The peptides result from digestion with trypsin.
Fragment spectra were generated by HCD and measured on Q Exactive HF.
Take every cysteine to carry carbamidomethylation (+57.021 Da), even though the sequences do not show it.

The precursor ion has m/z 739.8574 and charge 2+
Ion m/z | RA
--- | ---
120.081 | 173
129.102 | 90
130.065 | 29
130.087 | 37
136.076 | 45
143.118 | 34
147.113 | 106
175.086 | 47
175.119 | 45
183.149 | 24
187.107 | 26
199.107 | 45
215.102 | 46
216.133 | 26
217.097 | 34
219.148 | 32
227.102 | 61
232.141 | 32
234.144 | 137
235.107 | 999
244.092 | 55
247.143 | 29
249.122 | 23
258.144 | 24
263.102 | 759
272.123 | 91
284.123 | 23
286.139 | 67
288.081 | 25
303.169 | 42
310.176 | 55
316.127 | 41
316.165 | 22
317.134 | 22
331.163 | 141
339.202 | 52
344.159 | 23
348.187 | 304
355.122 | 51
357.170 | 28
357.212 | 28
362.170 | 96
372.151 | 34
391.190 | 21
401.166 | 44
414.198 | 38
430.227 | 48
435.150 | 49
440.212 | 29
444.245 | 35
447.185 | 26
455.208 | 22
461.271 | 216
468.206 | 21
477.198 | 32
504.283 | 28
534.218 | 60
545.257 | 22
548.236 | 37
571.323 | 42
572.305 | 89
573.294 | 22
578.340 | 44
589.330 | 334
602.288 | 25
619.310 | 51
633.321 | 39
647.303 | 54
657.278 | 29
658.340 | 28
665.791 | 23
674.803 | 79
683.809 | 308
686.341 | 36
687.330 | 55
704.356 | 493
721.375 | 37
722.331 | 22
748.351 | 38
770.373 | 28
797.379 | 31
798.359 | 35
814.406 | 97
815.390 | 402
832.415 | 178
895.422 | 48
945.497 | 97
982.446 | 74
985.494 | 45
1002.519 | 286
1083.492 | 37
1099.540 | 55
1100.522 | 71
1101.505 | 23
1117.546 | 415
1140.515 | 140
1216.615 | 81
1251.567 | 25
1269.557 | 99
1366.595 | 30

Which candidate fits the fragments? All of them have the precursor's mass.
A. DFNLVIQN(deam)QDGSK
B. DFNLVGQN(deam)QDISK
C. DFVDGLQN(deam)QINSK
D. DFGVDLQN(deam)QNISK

DFVDGLQN(deam)QINSK, labeled C. In terms of matched b and y ions, the counts are 4 for A, 4 for B, 16 for C and 11 for D.

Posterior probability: 99%
Explained peaks: F immonium at 120.081; y1-H2O at 129.102; y1-NH3 at 130.087; y1 at 147.113; int VD-CO at 187.107; int VD at 215.102; y2-H2O at 216.133; int FV-CO at 219.148; y2 at 234.144; a2 at 235.107; int QN(deam) at 244.092; int FV at 247.143; b2 at 263.102; int VDG at 272.123; int DGL at 286.139; y3-NH3 at 331.163; b3-H2O at 344.159; y3 at 348.187; b3 at 362.170; int QN(deam)Q at 372.151; int DGLQ at 414.198; y4-NH3 at 444.245; y4 at 461.271; b4 at 477.198; b5 at 534.218; y5-H2O at 571.323; y5-NH3 at 572.305; y5 at 589.330; a6 at 619.310; b6 at 647.303; y6-H2O at 686.341; y6-NH3 at 687.330; y6 at 704.356; y7-H2O at 814.406; y7-NH3 at 815.390; y7 at 832.415; y8 at 945.497; y9-NH3 at 985.494; y9 at 1002.519; y10-H2O at 1099.540; y10-NH3 at 1100.522; y10 at 1117.546; y11 at 1216.615